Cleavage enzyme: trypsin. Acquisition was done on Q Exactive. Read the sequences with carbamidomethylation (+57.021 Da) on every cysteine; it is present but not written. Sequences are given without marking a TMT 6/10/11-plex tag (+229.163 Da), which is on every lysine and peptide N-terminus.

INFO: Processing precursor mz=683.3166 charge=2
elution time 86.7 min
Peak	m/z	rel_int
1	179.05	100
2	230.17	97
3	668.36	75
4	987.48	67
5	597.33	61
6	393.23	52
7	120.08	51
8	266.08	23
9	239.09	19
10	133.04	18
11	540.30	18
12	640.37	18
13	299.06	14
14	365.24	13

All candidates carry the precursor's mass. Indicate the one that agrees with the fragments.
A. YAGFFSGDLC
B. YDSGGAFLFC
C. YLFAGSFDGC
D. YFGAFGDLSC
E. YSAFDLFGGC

YFGAFGDLSC, option D. b and y ions matched to peaks: 3 for A, 2 for B, 2 for C, 7 for D and 2 for E.

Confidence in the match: secure
Fragment matches: 120.08: F immonium, 133.04: C(cam) immonium, 179.05: y1, 230.17: cleaved tag, 266.08: y2, 365.24: a1, 393.23: b1, 540.30: b2, 597.33: b3, 640.37: a4, 668.36: b4, 987.48: b7